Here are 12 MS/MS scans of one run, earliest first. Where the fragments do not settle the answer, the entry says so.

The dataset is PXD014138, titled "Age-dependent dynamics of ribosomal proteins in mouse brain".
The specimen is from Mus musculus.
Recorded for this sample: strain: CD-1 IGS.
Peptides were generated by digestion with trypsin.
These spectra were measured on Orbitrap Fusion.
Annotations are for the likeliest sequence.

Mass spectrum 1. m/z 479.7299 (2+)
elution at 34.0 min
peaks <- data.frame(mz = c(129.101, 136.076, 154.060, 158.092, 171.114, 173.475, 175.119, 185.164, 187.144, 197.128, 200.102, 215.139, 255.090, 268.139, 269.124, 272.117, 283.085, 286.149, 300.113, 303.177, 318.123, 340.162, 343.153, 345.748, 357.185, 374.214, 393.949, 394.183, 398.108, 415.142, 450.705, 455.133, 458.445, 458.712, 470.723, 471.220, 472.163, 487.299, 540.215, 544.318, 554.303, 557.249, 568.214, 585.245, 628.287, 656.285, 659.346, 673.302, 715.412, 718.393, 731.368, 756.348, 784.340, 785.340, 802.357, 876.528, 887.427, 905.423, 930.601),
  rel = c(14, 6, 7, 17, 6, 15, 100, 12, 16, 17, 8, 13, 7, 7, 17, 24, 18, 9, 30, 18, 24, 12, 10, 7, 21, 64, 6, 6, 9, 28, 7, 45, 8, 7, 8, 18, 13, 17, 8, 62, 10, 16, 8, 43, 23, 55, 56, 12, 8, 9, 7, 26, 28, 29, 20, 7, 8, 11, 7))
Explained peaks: 175.12 is y1+, 303.18 is y2+, 374.21 is y3+, 487.30 is y4+, 544.32 is y5+, 659.35 is y6+, 300.11 is b2+, 415.14 is b3+, 472.16 is b4+, 585.25 is b5+, 656.29 is b6+, 784.34 is b7+, 158.09 is y1-NH3+, 286.15 is y2-NH3+, 357.19 is y3-NH3+, 283.09 is b2-NH3+, 398.11 is b3-NH3+, 455.13 is b4-NH3+, 568.21 is b5-NH3+, 272.12 is a2+, 557.25 is a5+, 628.29 is a6+, 756.35 is a7+, 470.72 is precursor-H2O++, 471.22 is precursor-NH3++, 171.11 is internal GL, 200.10 is internal AQ
Ranked matches:
* C(+39.99)RDGLAQR	0.75

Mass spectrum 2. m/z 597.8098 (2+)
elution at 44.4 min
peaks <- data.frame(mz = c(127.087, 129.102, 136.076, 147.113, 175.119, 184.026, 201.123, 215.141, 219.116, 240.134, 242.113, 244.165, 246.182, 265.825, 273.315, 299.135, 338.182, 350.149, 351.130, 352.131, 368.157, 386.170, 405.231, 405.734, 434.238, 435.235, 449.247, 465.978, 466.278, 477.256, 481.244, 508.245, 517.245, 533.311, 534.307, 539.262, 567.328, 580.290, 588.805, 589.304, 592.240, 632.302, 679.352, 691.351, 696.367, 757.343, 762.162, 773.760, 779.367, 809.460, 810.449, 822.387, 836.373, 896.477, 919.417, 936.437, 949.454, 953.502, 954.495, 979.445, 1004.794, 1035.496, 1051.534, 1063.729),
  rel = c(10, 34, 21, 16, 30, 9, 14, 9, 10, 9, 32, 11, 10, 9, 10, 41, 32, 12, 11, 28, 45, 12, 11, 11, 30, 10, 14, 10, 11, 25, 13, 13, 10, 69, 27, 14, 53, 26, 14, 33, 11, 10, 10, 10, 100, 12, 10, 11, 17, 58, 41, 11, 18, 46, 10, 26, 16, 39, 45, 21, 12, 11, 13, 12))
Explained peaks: 175.12 is y1+, 338.18 is y2+, 466.28 is y3+, 567.33 is y4+, 696.37 is y5+, 809.46 is y6+, 405.23 is y6++, 896.48 is y7+, 953.50 is y8+, 477.26 is y8++, 242.11 is b2+, 299.14 is b3+, 386.17 is b4+, 449.25 is y3-NH3+, 679.35 is y5-NH3+, 368.16 is b4-H2O+, 481.24 is b5-H2O+, 588.81 is precursor-H2O++, 589.30 is precursor-NH3++, 201.12 is internal SL, 136.08 is immonium Y, 405.73 is y6++ isotope
Ranked matches:
* (+27.99)-VNGSLETKYR	0.90
PTMs: formylation on the N-terminus
Precursor mass error: +0.8 ppm
Intensity explained: 48%
Protein match: Non-selective voltage-gated ion channel VDAC1 (Vdac1, Q60932)

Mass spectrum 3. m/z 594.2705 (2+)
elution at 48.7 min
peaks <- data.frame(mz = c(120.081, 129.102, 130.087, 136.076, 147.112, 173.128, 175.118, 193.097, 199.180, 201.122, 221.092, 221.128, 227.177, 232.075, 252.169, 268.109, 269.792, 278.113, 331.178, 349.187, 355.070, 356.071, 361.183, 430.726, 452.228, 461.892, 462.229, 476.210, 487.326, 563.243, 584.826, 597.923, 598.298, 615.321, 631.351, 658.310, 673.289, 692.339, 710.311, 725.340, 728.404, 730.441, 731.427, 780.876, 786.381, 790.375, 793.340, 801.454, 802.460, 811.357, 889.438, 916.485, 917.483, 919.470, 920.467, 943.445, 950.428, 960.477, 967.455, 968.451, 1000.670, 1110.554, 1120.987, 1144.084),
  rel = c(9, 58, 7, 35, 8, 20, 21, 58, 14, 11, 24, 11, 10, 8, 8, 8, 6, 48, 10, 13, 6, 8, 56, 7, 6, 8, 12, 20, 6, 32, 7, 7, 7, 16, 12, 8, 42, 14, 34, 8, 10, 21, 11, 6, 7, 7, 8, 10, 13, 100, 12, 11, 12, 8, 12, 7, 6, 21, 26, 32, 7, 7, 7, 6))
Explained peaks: 175.12 is y1+, 361.18 is y3+, 476.21 is y4+, 563.24 is y5+, 710.31 is y6+, 811.36 is y7+, 967.46 is y9+, 221.09 is b2+, 278.11 is b3+, 793.34 is y7-H2O+, 950.43 is y9-NH3+, 193.10 is a2+, 173.13 is internal VT-CO, 201.12 is internal VT, 120.08 is immonium F, 136.08 is immonium Y
Ranked matches:
* GYGVTFSN(+0.98)GER	0.99
PTMs: deamidation on N8
Precursor mass error: +0.8 ppm
Intensity explained: 47%
Protein match: Cytochrome P450 (Cyp2a22, B2RXZ2)

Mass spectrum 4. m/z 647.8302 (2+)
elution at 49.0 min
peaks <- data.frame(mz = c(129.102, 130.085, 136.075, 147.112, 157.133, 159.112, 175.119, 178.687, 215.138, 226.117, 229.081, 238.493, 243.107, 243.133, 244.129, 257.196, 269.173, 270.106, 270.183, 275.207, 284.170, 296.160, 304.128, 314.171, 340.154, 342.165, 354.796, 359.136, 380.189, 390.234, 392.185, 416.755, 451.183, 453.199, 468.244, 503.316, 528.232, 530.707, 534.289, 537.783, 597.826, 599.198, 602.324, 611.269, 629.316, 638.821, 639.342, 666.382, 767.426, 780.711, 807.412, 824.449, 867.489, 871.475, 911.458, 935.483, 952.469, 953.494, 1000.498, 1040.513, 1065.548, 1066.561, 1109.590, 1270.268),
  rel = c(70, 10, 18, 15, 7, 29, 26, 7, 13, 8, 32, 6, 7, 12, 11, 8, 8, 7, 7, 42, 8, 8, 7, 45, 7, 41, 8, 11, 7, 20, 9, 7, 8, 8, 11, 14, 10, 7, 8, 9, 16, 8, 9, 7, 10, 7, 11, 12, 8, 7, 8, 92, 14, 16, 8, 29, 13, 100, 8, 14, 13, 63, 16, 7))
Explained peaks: 147.11 is y1+, 275.21 is y2+, 390.23 is y3+, 503.32 is y4+, 666.38 is y5+, 767.43 is y6+, 824.45 is y7+, 953.49 is y8+, 1066.56 is y9+, 229.08 is b2+, 342.17 is b3+, 528.23 is b5+, 129.10 is y1-H2O+, 130.09 is y1-NH3+, 257.20 is y2-H2O+, 807.41 is y7-NH3+, 935.48 is y8-H2O+, 468.24 is y8-H2O++, 453.20 is b4-H2O+, 611.27 is b6-H2O+, 314.17 is a3+, 638.82 is precursor-H2O++, 215.14 is internal IE-CO, 243.13 is internal IE, 244.13 is internal DK, 451.18 is internal EGTY, 136.08 is immonium Y
Ranked matches:
* (+27.99)-EAIEGTYIDKK	0.90
PTMs: formylation on the N-terminus
Precursor mass error: +0.5 ppm
Intensity explained: 66%

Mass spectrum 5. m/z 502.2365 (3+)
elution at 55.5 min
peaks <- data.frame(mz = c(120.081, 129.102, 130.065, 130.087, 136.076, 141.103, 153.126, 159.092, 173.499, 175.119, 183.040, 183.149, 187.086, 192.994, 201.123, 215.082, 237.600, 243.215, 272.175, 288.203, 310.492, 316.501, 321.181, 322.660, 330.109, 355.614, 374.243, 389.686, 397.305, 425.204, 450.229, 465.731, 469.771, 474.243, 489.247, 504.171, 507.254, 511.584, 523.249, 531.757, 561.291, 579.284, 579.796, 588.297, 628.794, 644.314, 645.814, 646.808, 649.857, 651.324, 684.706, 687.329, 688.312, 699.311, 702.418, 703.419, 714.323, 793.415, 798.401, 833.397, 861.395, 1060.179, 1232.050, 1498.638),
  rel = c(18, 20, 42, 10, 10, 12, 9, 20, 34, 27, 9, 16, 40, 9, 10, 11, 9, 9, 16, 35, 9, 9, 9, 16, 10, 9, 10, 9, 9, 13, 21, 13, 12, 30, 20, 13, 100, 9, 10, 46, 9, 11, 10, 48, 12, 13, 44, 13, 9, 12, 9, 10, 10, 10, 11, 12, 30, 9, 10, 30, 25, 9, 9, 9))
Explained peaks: 175.12 is y1+, 450.23 is y4+, 507.25 is y5+, 644.31 is y6+, 322.66 is y6++, 474.24 is y8++, 531.76 is y9++, 588.30 is y10++, 645.81 is y11++, 215.08 is b1+, 330.11 is b2+, 714.32 is b5+, 861.40 is b6+, 489.25 is y5-H2O+, 465.73 is y8-NH3++, 523.25 is y9-NH3++, 187.09 is a1+, 833.40 is a6+, 120.08 is immonium F, 159.09 is immonium W
Ranked matches:
* (+27.99)-WDLDRFHGTSSR	0.90
PTMs: formylation on the N-terminus
Precursor mass error: +1.4 ppm
Intensity explained: 51%
Protein match: Carbamoyl-phosphate synthase [ammonia], mitochondrial (Cps1, Q8C196)

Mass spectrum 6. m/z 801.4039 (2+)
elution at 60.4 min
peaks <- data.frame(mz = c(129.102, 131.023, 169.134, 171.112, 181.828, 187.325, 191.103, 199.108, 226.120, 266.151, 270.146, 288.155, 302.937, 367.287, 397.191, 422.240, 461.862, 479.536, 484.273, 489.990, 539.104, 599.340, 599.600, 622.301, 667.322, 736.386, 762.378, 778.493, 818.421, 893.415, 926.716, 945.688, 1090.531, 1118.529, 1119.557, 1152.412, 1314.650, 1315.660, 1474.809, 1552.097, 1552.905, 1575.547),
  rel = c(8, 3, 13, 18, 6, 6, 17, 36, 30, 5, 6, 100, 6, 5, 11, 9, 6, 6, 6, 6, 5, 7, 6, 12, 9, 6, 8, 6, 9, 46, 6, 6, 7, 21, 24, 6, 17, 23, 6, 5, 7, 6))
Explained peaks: nothing assigned
Ranked matches: unidentified

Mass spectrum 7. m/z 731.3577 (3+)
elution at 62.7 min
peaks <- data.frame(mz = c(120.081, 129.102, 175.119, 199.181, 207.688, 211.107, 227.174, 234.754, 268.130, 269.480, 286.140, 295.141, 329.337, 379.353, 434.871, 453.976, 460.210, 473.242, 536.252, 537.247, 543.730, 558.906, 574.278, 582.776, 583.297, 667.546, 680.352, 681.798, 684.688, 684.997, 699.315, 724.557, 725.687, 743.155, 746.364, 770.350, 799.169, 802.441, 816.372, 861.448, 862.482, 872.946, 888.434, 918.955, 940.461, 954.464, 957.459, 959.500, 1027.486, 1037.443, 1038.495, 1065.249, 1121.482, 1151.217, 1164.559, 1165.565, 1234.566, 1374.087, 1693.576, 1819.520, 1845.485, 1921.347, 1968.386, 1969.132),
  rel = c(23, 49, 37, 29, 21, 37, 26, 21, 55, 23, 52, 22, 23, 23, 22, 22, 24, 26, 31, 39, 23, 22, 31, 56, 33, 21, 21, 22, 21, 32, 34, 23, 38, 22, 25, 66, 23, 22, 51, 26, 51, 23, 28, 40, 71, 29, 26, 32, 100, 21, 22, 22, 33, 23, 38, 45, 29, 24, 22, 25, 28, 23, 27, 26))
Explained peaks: 175.12 is y1+, 536.25 is y4+, 699.32 is y5+, 770.35 is y6+, 940.46 is y8+, 1027.49 is y9+, 1164.56 is y10+, 582.78 is y10++, 746.36 is y13++, 286.14 is b3+, 816.37 is b8+, 583.30 is b11++, 211.11 is b2-H2O+, 268.13 is b3-H2O+, 725.69 is precursor-NH3+++, 1165.57 is y10+ isotope
Ranked matches:
* (+27.99)-ISGASEKDIVHSGLAYTMER	0.90
PTMs: formylation on the N-terminus
Precursor mass error: -3.0 ppm
Intensity explained: 38%
Protein match: Glutamate dehydrogenase 1, mitochondrial (Glud1, P26443)

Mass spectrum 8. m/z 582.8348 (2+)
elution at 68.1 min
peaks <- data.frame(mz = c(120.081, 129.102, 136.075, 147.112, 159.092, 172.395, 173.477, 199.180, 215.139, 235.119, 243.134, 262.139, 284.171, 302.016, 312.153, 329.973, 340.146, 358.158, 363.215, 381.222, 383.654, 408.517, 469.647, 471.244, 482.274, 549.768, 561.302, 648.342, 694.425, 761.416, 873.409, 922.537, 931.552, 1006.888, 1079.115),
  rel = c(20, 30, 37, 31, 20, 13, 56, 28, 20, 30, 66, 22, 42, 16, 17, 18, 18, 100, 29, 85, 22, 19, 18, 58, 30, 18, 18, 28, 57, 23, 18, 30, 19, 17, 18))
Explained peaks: 147.11 is y1+, 284.17 is y2+, 381.22 is y3+, 482.27 is y4+, 694.43 is y6+, 922.54 is y8+, 243.13 is b2+, 358.16 is b3+, 471.24 is b4+, 129.10 is y1-H2O+, 363.22 is y3-H2O+, 340.15 is b3-H2O+, 215.14 is a2+, 235.12 is internal PH
Ranked matches:
* (+27.99)-TLDLLVTPHK	0.85
PTMs: formylation on the N-terminus
Precursor mass error: +0.0 ppm
Intensity explained: 57%
Protein match: Voltage-dependent P/Q-type calcium channel subunit alpha-1A (Cacna1a, P97445)

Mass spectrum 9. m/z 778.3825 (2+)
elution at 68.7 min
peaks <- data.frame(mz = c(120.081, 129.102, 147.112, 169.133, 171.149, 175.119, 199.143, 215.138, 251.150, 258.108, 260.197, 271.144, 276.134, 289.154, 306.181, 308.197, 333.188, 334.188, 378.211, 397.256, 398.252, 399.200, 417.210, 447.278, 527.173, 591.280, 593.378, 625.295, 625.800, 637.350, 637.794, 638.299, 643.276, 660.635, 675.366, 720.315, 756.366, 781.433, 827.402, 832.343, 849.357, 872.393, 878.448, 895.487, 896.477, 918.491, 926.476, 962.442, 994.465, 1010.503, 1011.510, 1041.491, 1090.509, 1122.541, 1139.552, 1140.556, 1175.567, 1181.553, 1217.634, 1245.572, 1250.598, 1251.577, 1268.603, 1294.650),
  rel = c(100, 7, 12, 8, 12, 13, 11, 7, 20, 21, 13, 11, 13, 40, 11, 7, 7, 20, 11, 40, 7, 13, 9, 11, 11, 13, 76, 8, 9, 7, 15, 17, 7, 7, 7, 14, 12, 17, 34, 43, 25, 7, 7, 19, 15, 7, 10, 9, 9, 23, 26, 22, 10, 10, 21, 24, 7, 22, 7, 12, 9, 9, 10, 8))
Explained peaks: 147.11 is y1+, 260.20 is y2+, 397.26 is y3+, 593.38 is y5+, 781.43 is y7+, 895.49 is y8+, 1010.50 is y9+, 1139.55 is y10+, 289.15 is b2+, 417.21 is b3+, 832.34 is b7+, 129.10 is y1-H2O+, 878.45 is y8-NH3+, 1122.54 is y10-NH3+, 1250.60 is y11-NH3+, 625.30 is y11-H2O++, 625.80 is y11-NH3++, 271.14 is b2-H2O+, 399.20 is b3-H2O+, 643.28 is b5-H2O+, 251.15 is internal HL, 258.11 is internal QE, 276.13 is internal FQ, 334.19 is internal PVH, 120.08 is immonium F, 1011.51 is y9+ isotope, 1140.56 is y10+ isotope
Ranked matches:
* (+27.99)-LFQEDNGMPVHLK	0.75

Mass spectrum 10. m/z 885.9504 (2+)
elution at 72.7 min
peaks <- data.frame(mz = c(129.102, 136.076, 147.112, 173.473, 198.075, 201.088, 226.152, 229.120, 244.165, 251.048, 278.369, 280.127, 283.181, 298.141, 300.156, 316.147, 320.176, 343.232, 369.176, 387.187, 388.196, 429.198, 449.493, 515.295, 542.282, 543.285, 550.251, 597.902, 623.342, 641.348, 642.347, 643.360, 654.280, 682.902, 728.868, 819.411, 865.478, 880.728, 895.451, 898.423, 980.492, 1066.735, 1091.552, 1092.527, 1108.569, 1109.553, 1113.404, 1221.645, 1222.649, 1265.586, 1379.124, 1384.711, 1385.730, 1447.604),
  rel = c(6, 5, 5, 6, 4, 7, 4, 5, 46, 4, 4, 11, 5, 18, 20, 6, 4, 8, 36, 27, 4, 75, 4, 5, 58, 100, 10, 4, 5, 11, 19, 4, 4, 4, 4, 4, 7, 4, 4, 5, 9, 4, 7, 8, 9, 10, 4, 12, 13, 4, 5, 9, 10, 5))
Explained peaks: 147.11 is y1+, 623.34 is y5+, 865.48 is y7+, 980.49 is y8+, 1108.57 is y9+, 1221.65 is y10+, 1384.71 is y11+, 229.12 is b2+, 316.15 is b3+, 387.19 is b4+, 550.25 is b5+, 129.10 is y1-H2O+, 1091.55 is y9-NH3+, 298.14 is b3-H2O+, 369.18 is b4-H2O+, 136.08 is immonium Y, 1222.65 is y10+ isotope
Ranked matches:
* (+27.99)-VTSAYLQDIENAYKK	0.85
PTMs: formylation on the N-terminus
Precursor mass error: +1.5 ppm
Intensity explained: 28%
Protein match: NADH dehydrogenase [ubiquinone] 1 alpha subcomplex subunit 10, mitochondrial (Ndufa10, Q99LC3)

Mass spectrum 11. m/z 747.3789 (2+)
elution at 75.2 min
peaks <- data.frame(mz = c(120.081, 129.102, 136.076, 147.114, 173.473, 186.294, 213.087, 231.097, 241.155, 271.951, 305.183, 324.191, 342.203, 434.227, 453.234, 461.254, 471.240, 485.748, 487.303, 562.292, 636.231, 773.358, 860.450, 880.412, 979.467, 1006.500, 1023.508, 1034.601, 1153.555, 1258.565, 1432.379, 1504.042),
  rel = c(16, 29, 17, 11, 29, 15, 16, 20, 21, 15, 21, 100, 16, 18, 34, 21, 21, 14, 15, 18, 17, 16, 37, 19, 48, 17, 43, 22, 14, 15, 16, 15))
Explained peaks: 147.11 is y1+, 305.18 is y3+, 434.23 is y4+, 562.29 is y5+, 860.45 is y8+, 1023.51 is y9+, 241.16 is b2+, 342.20 is b3+, 471.24 is b4+, 129.10 is y1-H2O+, 1006.50 is y9-NH3+, 324.19 is b3-H2O+, 453.23 is b4-H2O+, 213.09 is internal TE-H2O, 231.10 is internal TE, 136.08 is immonium Y
Ranked matches:
* (+27.99)-VITEYLNAQESAK	0.90
PTMs: formylation on the N-terminus
Precursor mass error: +1.5 ppm
Intensity explained: 59%
Protein match: Staphylococcal nuclease domain-containing protein 1 (Snd1, Q78PY7)

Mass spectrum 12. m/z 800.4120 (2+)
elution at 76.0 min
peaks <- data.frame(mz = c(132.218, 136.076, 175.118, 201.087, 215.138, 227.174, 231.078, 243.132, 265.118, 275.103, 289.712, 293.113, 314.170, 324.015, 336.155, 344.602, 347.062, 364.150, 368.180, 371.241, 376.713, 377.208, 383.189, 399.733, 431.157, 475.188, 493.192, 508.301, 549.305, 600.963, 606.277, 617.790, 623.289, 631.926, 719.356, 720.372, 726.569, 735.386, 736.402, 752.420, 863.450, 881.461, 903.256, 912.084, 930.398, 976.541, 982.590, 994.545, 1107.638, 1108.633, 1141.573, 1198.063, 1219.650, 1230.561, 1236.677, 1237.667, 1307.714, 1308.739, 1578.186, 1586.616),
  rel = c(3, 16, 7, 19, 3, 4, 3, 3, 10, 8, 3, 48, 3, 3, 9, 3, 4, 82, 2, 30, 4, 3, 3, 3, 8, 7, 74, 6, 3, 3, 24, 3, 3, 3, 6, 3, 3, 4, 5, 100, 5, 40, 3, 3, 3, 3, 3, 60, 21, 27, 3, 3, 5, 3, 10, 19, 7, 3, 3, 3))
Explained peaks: 175.12 is y1+, 371.24 is y3+, 508.30 is y4+, 752.42 is y6+, 376.71 is y6++, 881.46 is y7+, 994.55 is y8+, 1107.64 is y9+, 1236.68 is y10+, 1307.71 is y11+, 293.11 is b2+, 364.15 is b3+, 493.19 is b4+, 606.28 is b5+, 719.36 is b6+, 735.39 is y6-NH3+, 863.45 is y7-H2O+, 976.54 is y8-H2O+, 1219.65 is y10-NH3+, 275.10 is b2-H2O+, 475.19 is b4-H2O+, 265.12 is a2+, 336.16 is a3+, 201.09 is internal AE, 215.14 is internal EI-CO, 227.17 is internal IL, 243.13 is internal EI, 314.17 is internal AEI, 136.08 is immonium Y, 1108.63 is y9+ isotope
Ranked matches:
* (+27.99)-TYAEILEPFHPVR	0.90
PTMs: formylation on the N-terminus
Precursor mass error: +0.1 ppm
Intensity explained: 85%
Protein match: NADH dehydrogenase [ubiquinone] 1 subunit C2 (Ndufc2, Q9CQ54)